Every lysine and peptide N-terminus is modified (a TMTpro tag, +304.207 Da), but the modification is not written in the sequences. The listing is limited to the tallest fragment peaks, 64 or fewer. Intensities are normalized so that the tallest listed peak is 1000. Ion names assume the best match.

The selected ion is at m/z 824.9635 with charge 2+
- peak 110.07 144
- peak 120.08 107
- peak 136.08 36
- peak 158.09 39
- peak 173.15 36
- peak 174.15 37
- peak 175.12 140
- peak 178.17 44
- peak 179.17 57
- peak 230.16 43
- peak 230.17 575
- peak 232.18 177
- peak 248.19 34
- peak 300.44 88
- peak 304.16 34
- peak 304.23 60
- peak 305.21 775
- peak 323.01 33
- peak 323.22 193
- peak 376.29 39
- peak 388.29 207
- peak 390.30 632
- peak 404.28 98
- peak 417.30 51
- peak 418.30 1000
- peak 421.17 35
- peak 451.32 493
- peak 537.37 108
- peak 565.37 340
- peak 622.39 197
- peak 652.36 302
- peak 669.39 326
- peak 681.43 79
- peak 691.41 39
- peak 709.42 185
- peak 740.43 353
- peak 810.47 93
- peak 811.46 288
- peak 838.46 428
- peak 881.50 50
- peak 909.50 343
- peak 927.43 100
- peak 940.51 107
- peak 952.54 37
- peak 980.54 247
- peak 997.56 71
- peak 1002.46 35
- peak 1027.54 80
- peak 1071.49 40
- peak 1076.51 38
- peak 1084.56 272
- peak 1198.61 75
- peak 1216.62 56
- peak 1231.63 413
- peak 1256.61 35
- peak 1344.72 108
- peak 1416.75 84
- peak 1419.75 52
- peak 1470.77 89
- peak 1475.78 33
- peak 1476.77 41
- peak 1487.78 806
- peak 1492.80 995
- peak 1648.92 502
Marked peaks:
- 451.32: y1
- 669.39: y2
- 740.43: y3
- 811.46: y4
- 940.51: y5
- 1027.54: y6
- 1084.56: y7
- 1231.63: y8
- 418.30: b1
- 565.37: b2
- 622.39: b3
- 709.42: b4
- 838.46: b5
- 909.50: b6
- 980.54: b7
- 1198.61: b8
- 652.36: y2-NH3
- 691.41: b4-H2O
- 390.30: a1
- 537.37: a2
- 681.43: a4
- 810.47: a5
- 881.50: a6
- 952.54: a7
- 1648.92: precursor
- 421.17: FGSE internal
- 120.08: F immonium
- 305.21: tag ion
Plausible peptides:
#1 IFGSEAAW[Dioxidation]K [0.90]
Modified residues: dioxidation on W8 | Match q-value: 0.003 | Source protein: Very long-chain specific acyl-CoA dehydrogenase, mitochondrial (ACADVL, P49748) | Position in protein: 420-428

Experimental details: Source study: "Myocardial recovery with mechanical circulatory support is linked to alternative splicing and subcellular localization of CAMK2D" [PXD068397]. This sample is of Homo sapiens origin. The proteins had been digested by trypsin. Spectrometer: Q Exactive HF-X. Peaks come from MaxQuant's processed lists, in which most multiply charged fragments are given as 1+.